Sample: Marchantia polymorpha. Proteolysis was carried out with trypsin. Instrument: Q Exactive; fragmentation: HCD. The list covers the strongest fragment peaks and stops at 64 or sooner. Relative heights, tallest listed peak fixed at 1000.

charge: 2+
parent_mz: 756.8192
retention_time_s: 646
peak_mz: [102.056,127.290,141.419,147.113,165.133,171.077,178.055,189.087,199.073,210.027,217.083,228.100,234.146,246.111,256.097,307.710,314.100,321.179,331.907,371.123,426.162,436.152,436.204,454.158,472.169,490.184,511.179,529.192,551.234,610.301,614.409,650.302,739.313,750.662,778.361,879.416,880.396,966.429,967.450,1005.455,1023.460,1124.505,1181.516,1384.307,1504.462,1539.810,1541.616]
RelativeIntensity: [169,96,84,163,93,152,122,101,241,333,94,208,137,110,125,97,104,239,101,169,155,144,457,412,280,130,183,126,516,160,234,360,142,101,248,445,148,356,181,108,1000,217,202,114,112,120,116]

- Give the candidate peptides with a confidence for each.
  ESDGTGSTQVDDSSK
Estimated probability: 99%

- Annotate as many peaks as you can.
  y10: 1023.460
y5: 551.234
y4: 436.204
y8: 879.416
y6: 650.302
y9: 966.429
b5-H2O: 472.169
y7: 778.361
b2-H2O: 199.073
y3: 321.179
y11: 1124.505
int TGS-H2O: 228.100
y12: 1181.516
b4-H2O: 371.123
a1: 102.056
y1: 147.113
y2: 234.146
b5: 490.184
b6-H2O: 529.192
int TGS: 246.111
y10-H2O: 1005.455
b3-H2O: 314.100
a2: 189.087
b2: 217.083

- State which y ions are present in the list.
  y1, y2, y3, y4, y5, y6, y7, y8, y9, y10, y11 and y12.

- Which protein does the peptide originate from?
  Protein arginine N-methyltransferase domain-containing protein (Mp_5g14740, A0AAF6BIF2), residues 550 to 564 (other genes whose proteins hold it: 1).

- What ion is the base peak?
  m/z 1023.460 is labelled y10, which refers to the last 10 residues (GSTQVDDSSK), charge 1+.

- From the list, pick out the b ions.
  b2 and b5.